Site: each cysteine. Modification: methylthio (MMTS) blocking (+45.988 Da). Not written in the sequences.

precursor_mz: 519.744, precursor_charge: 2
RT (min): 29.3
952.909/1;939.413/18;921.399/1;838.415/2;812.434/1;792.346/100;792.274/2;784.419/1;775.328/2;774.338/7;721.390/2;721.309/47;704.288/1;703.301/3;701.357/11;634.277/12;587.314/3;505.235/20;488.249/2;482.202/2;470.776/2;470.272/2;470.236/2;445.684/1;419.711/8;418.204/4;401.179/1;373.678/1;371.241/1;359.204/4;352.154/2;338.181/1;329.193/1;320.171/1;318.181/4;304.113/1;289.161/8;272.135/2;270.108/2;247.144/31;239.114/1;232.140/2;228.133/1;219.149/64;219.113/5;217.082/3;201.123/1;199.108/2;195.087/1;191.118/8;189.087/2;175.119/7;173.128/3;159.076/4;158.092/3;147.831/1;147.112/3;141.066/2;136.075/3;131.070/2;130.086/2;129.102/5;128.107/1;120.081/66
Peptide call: VFASESEGGR
Probability correct: 0.99
Modified residues: none | Formula: C43H67N13O17 | Theoretical neutral mass: 1037.4778 Da | Intensity explained: 83% | Bond coverage: 9 of 9 | Precursor neutral mass: 1037.473 Da
Ion assignments:
952.909/1 <?>;939.413/18 <y9>;921.399/1 <y9-H2O>;838.415/2 <?>;812.434/1 <?>;792.346/100 <y8>;792.274/2 <?>;784.419/1 <?>;775.328/2 <?>;774.338/7 <y8-H2O>;721.390/2 <?>;721.309/47 <y7>;704.288/1 <y7-NH3>;703.301/3 <y7-H2O>;701.357/11 <?>;634.277/12 <y6>;587.314/3 <?>;505.235/20 <y5>;488.249/2 <?>;482.202/2 <?>;470.776/2 <?>;470.272/2 <?>;470.236/2 <?>;445.684/1 <?>;419.711/8 <?>;418.204/4 <y4>;401.179/1 <y4-NH3>;373.678/1 <?>;371.241/1 <?>;359.204/4 <?>;352.154/2 <y7-H2O^2>;338.181/1 <?>;329.193/1 <?>;320.171/1 <?>;318.181/4 <b3>;304.113/1 <internal-SES>;289.161/8 <y3>;272.135/2 <y3-NH3>;270.108/2 <?>;247.144/31 <b2>;239.114/1 <?>;232.140/2 <y2>;228.133/1 <?>;219.149/64 <a2>;219.113/5 <internal-FA>;217.082/3 <internal-SE>;201.123/1 <?>;199.108/2 <?>;195.087/1 <?>;191.118/8 <internal-FA-CO>;189.087/2 <internal-SE-CO>;175.119/7 <y1>;173.128/3 <?>;159.076/4 <internal-AS>;158.092/3 <y1-NH3>;147.831/1 <?>;147.112/3 <?>;141.066/2 <internal-AS-H2O>;136.075/3 <?>;131.070/2 <?>;130.086/2 <?>;129.102/5 <?>;128.107/1 <?>;120.081/66 <imm. F>

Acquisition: Sample origin: Marchantia polymorpha. Proteins were proteolysed with trypsin. Setup: Orbitrap Exploris 480, HCD.